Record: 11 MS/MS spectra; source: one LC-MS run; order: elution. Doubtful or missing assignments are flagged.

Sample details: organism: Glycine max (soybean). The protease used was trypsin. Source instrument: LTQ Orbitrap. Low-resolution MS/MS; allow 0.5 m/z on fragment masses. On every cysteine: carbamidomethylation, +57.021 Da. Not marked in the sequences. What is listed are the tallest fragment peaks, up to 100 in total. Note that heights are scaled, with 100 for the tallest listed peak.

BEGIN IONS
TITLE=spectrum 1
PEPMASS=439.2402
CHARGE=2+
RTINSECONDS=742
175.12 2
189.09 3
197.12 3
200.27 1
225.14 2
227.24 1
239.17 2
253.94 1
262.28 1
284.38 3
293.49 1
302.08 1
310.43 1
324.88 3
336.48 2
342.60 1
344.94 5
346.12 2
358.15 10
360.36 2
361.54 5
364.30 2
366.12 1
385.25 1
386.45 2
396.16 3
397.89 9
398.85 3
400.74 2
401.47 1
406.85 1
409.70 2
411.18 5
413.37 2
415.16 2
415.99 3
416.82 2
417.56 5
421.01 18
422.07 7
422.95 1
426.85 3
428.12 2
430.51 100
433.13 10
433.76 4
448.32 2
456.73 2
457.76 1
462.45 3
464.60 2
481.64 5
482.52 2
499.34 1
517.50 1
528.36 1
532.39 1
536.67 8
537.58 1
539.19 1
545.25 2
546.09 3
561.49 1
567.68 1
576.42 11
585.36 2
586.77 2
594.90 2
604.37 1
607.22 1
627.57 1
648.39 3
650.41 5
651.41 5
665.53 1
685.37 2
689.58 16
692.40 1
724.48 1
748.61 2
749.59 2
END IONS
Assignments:
175.12 y1 +R
361.54 y3 +SV
462.45 y4 +T
576.42 y5 +N
689.58 y6 +I
189.09 b2 +ST
284.38 b3-H2O
430.51 precursor-H2O^2
Suggested sequence: STINTSVR
ID confidence: very strong
Lower-ranked matches: nothing close
Monoisotopic mass: 876.4665 Da | Precursor mass error: -0.7 ppm | Cleavages seen: 5 of 7 | Observed mass: 876.466 Da | Residues the ladder does not order: S1-T2, S6-V7

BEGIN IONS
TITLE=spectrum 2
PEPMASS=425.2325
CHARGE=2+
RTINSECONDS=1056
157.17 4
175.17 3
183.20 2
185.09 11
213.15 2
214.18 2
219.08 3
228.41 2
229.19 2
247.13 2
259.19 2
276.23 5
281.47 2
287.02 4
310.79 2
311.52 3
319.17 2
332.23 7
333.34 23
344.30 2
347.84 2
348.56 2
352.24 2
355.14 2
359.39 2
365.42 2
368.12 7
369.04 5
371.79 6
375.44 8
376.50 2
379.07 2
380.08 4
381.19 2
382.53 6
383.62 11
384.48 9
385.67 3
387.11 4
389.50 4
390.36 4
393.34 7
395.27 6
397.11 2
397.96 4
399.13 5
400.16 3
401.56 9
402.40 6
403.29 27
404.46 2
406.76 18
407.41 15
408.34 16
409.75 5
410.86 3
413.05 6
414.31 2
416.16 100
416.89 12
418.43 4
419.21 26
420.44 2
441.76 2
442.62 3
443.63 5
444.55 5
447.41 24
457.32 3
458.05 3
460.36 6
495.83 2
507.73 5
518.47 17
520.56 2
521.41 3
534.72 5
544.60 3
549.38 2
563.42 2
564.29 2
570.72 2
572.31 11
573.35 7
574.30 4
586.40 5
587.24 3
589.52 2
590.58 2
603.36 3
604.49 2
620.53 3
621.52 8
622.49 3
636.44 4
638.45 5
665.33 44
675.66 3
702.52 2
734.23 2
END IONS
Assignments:
175.17 y1 +R
447.41 y4 +GSQ
518.47 y5 +A
665.33 y6 +F
333.34 y6^2
185.09 b2 +AL
332.23 b3 +F
403.29 b4 +A
460.36 b5 +G
416.16 precursor-H2O^2
404.46 b4 13C
Suggested sequence: ALFAGSQR
ID confidence: very strong
Lower-ranked matches: nothing close
Monoisotopic mass: 848.4505 Da | Precursor mass error: -0.0 ppm | Cleavages seen: 5 of 7 | Observed mass: 848.450 Da | Residues the ladder does not order: A1-L2, S6-Q7

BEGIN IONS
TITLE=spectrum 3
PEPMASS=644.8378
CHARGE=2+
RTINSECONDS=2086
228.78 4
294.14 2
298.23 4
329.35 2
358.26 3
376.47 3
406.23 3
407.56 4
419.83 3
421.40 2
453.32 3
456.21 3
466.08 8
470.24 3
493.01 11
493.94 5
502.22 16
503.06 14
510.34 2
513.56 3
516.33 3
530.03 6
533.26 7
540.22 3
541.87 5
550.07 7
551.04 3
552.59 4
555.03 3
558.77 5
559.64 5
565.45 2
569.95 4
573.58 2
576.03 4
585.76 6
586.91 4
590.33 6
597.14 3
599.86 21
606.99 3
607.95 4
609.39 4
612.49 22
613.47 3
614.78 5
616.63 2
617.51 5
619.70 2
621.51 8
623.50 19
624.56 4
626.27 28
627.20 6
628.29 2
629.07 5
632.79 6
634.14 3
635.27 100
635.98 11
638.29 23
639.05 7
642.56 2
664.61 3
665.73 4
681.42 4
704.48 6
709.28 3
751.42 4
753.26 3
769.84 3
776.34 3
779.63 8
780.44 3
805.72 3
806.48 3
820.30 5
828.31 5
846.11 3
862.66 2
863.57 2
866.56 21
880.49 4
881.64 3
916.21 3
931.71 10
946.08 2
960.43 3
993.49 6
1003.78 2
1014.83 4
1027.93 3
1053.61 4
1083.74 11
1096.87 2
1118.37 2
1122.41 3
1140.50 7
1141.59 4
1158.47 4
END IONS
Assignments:
866.56 y7
502.22 y8^2 +H
421.40 b4
623.50 b6 +SD
751.42 b7 +Q
880.49 b8 +E
635.27 precursor-H2O^2
624.56 b6 13C
881.64 b8 13C
Suggested sequence: GLLHSDQELFK with an M+2 precursor
ID confidence: strong
Lower-ranked matches: nothing close
Monoisotopic mass: 1285.6667 Da | Cleavages seen: 5 of 10 | Observed mass: 1287.661 Da (M+2 peak) | Residues the ladder does not order: G1-L3, S5-D6, L9-K11

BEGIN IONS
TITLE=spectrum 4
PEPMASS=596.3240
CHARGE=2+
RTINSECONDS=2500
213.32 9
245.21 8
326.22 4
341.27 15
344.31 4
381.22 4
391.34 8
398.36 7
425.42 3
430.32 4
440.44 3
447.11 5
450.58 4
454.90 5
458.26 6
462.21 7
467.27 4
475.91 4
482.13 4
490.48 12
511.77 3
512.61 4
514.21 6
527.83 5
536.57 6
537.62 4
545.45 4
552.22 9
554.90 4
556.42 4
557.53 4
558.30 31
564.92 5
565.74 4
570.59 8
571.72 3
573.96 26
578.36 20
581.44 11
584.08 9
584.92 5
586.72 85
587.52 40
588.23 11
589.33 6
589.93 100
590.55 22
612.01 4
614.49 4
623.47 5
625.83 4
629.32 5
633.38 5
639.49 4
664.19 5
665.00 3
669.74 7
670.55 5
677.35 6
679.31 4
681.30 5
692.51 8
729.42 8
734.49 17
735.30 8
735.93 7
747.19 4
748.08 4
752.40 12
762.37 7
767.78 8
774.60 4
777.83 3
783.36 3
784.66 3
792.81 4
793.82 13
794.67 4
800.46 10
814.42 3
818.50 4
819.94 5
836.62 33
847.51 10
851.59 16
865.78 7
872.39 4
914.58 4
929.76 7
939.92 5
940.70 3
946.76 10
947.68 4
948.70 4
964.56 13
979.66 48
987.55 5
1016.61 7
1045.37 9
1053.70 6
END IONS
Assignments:
341.27 y3 +PPK
398.36 y4 +G
545.45 y5 +F
692.51 y6 +F
979.66 y9 +ADT
490.48 y9^2
213.32 b2 +VL
851.59 b8
948.70 b9 +P
Suggested sequence: VLADTFFGPPK
ID confidence: very strong
Lower-ranked matches: nothing close
Monoisotopic mass: 1190.6336 Da | Precursor mass error: -0.1 ppm | Cleavages seen: 6 of 10 | Observed mass: 1190.633 Da | Residues the ladder does not order: V1-L2, A3-T5, P10-K11

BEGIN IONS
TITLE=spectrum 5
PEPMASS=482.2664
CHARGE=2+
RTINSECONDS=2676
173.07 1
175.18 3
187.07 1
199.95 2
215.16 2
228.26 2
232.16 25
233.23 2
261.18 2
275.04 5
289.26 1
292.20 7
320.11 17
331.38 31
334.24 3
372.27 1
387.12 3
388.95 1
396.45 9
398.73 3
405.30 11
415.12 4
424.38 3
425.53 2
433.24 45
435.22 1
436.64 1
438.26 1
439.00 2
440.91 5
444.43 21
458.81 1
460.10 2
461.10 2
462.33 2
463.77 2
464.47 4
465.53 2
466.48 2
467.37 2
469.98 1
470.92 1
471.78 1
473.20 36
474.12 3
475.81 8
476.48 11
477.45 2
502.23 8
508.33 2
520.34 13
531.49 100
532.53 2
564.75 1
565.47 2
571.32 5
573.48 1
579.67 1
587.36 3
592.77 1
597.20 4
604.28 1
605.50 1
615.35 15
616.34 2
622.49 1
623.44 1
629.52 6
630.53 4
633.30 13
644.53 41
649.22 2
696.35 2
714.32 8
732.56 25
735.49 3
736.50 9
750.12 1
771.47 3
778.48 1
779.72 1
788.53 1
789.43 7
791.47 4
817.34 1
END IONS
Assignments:
175.18 y1 +R
232.16 y2 +G
331.38 y3 +V
444.43 y4 +L
531.49 y5 +S
644.53 y6 +I
791.47 y7 +F
396.45 y7^2
320.11 b3 +N(deam)GF
433.24 b4 +I
520.34 b5 +S
633.30 b6 +L
732.56 b7 +V
789.43 b8 +G
502.23 b5-H2O
615.35 b6-H2O
771.47 b8-H2O
292.20 a3
405.30 a4
473.20 precursor-H2O^2
532.53 y5 13C
Suggested sequence: N(deam)GFISLVGR
ID confidence: very strong
Lower-ranked matches: nothing close
Monoisotopic mass: 962.5185 Da | Precursor mass error: -0.3 ppm | Cleavages seen: 7 of 8 | Observed mass: 962.518 Da | Residues the ladder does not order: N1-G2

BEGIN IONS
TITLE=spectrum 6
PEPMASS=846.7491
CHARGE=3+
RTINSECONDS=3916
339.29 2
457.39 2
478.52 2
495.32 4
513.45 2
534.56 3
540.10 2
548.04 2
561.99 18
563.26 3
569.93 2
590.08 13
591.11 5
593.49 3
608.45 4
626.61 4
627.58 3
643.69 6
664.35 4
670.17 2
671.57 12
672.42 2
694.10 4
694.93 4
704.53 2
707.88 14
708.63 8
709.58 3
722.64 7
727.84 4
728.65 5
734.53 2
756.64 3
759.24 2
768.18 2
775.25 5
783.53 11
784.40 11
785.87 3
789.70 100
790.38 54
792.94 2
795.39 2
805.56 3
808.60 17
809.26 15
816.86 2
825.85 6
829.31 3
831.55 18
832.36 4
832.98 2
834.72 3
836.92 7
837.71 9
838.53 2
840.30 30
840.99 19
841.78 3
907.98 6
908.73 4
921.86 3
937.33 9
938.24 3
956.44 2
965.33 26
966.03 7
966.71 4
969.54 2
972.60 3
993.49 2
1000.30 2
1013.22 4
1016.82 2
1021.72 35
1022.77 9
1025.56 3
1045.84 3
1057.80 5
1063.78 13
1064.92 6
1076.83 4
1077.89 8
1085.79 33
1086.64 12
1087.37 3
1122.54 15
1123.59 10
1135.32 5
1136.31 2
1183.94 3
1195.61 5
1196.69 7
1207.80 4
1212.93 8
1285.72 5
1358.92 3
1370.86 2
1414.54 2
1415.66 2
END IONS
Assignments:
593.49 y5
1122.54 y10
561.99 y10^2
1285.72 y11 +Y
937.33 y16^2
664.35 b6
707.88 b12^2
907.98 b16^2
972.60 b17^2 +E
840.30 precursor-H2O^3
1123.59 y10 13C
Suggested sequence: YGPAKM(ox)PYTLLYPSSEEGLTFR with an M+2 precursor
ID confidence: very weak
Lower-ranked matches: nothing close
Observed mass: 2537.225 Da (M+2 peak)

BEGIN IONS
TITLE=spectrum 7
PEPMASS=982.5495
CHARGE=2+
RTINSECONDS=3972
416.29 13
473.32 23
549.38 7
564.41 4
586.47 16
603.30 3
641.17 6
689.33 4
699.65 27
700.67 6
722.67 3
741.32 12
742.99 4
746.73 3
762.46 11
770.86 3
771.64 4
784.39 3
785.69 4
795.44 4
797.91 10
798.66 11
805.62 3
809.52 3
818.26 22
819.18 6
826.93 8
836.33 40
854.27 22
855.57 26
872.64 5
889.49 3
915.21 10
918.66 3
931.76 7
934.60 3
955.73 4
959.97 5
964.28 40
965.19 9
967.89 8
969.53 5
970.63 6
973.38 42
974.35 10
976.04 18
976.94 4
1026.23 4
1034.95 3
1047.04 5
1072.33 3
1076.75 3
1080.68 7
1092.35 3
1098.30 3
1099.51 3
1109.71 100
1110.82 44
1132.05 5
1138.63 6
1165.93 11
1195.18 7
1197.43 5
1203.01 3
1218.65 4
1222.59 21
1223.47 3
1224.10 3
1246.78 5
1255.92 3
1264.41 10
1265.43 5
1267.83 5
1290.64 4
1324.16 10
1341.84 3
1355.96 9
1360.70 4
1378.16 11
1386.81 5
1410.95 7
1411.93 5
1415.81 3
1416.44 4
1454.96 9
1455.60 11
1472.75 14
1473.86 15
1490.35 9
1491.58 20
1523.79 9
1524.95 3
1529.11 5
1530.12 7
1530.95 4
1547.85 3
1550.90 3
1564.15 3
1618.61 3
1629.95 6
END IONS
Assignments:
416.29 y4
473.32 y5 +G
586.47 y6 +I
699.65 y7 +I
798.66 y8 +V
1109.71 y11 +PTL
1222.59 y12 +L
1410.95 y14 +ST
1523.79 y15 +L
762.46 y15^2
741.32 b6
854.27 b7 +L
1165.93 b10 +PTL
1547.85 b14
818.26 y16-H2O^2
836.33 b7-H2O
1246.78 b11-H2O
1472.75 b13-H2O
973.38 precursor-H2O^2
700.67 y7 13C
1110.82 y11 13C
1223.47 y12 13C
1411.93 y14 13C
1524.95 y15 13C
Suggested sequence: YFELSTLPTLVIIGPDGK with an M+1 precursor
ID confidence: strong
Lower-ranked matches: nothing close
Monoisotopic mass: 1962.0714 Da | Cleavages seen: 9 of 17 | Observed mass: 1963.084 Da (M+1 peak) | Residues the ladder does not order: Y1-E3, S5-T6, P8-L10, P15-K18

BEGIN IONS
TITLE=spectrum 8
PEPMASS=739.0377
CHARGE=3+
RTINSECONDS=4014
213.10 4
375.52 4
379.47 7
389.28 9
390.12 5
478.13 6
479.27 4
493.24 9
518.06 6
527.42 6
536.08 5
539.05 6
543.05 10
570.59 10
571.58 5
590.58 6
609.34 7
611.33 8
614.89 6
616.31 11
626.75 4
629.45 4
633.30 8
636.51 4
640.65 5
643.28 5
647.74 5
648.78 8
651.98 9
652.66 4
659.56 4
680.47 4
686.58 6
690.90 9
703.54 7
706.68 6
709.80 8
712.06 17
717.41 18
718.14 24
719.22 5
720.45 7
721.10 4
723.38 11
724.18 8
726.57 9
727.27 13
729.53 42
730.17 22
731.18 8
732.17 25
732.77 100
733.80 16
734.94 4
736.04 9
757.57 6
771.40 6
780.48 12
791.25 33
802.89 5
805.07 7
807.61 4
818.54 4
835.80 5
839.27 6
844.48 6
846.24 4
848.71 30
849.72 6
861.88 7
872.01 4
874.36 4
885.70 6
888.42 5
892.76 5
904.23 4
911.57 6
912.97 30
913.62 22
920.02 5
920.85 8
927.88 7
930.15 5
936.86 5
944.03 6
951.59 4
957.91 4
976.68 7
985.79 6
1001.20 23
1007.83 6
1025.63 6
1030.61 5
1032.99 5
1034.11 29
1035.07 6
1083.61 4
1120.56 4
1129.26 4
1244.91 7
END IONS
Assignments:
389.28 y3 +NQK
633.30 y5 +DE
780.48 y6 +F
614.89 y10^2
493.24 b9^2
543.05 b10^2 +V
651.98 b12^2 +FA
717.41 b13^2 +M
791.25 b14^2 +F
848.71 b15^2 +D
912.97 b16^2 +E
1034.11 b18^2 +NQ
616.31 b11^2 or y5-NH3
732.77 precursor-H2O^3
Suggested sequence: RPGAPLETYVFAMFDENQK with an M+2 precursor
ID confidence: moderate
Lower-ranked matches: RRGPIETYLFAMFDENQK [very weak]
Observed mass: 2214.091 Da (M+2 peak)

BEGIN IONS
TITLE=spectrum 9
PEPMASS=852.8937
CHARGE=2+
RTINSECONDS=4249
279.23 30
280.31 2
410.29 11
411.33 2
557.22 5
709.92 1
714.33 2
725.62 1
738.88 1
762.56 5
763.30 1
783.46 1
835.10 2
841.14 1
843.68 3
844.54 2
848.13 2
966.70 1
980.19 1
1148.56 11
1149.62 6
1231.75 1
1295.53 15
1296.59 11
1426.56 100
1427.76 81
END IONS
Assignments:
279.23 y2 +PY
410.29 y3 +M
557.22 y4 +F
783.46 b6
1148.56 b9 +HDI
1295.53 b10 +F
1426.56 b11 +M
762.56 b12^2 +P
843.68 precursor-H2O^2
411.33 y3 13C
1149.62 b9 13C
1296.59 b10 13C
1427.76 b11 13C
Suggested sequence: LFMLDYHDIFMPY
ID confidence: strong
Lower-ranked matches: nothing close
Monoisotopic mass: 1703.7728 Da | Precursor mass error: +0.0 ppm | Cleavages seen: 5 of 12 | Observed mass: 1703.773 Da | Residues the ladder does not order: L1-Y6, H7-I9

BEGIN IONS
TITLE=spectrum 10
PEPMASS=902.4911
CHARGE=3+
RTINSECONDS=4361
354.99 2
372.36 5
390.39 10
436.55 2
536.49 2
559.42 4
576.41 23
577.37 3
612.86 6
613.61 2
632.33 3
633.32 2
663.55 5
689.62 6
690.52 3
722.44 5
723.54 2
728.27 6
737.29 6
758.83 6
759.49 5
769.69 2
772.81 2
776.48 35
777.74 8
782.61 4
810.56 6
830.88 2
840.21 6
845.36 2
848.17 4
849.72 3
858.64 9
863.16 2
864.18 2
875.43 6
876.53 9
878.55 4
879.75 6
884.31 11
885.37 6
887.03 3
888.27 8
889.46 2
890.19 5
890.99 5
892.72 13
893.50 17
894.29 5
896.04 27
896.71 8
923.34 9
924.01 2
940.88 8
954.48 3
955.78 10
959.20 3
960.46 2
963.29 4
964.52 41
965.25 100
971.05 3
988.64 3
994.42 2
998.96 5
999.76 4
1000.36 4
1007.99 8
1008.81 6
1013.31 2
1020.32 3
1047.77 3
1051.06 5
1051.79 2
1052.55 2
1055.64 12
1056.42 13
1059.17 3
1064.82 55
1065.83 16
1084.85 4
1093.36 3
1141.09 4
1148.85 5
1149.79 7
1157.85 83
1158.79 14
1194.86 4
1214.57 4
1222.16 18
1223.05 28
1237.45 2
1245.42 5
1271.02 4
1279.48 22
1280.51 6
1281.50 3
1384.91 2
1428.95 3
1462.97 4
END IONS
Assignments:
390.39 y3 +ENK
576.41 y4 +W
776.48 y6 +SL
875.43 y7 +V
988.64 y8 +L
1245.42 y21^2
858.64 b15^2
964.52 b17^2 +LV
1007.99 b18^2 +S
1064.82 b19^2 +L
1157.85 b20^2 +W
1222.16 b21^2 +E
1279.48 b22^2 +N
955.78 b17-H2O^2
1055.64 b19-H2O^2
896.04 precursor-H2O^3
577.37 y4 13C
Suggested sequence: TLYVRPPANVLTFNELVSLWENK with an M+2 precursor
ID confidence: very strong
Lower-ranked matches: nothing close
Monoisotopic mass: 2702.4432 Da | Cleavages seen: 9 of 22 | Observed mass: 2704.451 Da (M+2 peak) | Residues the ladder does not order: T1-L2, Y3-E15

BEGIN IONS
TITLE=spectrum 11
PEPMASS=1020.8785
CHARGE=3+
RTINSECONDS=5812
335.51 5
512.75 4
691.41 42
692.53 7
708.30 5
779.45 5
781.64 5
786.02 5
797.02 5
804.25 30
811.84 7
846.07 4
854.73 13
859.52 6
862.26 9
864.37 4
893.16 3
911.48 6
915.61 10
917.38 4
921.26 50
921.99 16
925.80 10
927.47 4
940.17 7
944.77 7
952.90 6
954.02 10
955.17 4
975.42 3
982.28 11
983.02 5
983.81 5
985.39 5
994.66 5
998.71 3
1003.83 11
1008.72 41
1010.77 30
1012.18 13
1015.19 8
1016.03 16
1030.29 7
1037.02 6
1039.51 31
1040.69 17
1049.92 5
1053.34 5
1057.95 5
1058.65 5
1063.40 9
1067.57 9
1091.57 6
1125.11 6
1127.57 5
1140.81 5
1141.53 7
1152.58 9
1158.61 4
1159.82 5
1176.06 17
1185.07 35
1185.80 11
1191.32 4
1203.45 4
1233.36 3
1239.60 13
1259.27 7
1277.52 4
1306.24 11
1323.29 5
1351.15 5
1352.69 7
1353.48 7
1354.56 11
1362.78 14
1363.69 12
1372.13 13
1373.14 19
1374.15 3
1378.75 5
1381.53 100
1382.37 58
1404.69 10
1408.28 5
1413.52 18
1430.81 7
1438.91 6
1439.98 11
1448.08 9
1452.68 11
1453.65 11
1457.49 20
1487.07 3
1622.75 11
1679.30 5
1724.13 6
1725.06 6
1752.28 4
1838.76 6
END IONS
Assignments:
691.41 y6
982.28 y9 +GFS
1039.51 y10 +G
1152.58 y11 +I
804.25 y16^2
854.73 y17^2 +T
1239.60 y23^2
1381.53 y26^2 +PGE
781.64 b8
1091.57 b10 +YF
1452.68 b13 +FLT
1622.75 b15 +GL
954.02 b18^2 +QGV
1010.77 b19^2 +I
1067.57 b21^2 +GG
1185.07 b23^2 +FS
1306.24 b25^2 +NE
1362.78 b26^2 +L
1413.52 b27^2 +T
1372.13 y26-H2O^2
1448.08 b28-H2O^2
692.53 y6 13C
1040.69 y10 13C
1453.65 b13 13C
Suggested sequence: ALIPGEISYFFLTGLQGVIGGFSNELTSK with an M+2 precursor
ID confidence: very strong
Lower-ranked matches: nothing close
Monoisotopic mass: 3057.6063 Da | Cleavages seen: 15 of 28 | Observed mass: 3059.614 Da (M+2 peak) | Residues the ladder does not order: A1-I3, P4-E6, I7-S8, Y9-F10, F11-L12, G14-L15, Q16-V18, F22-S23, N24-E25, S28-K29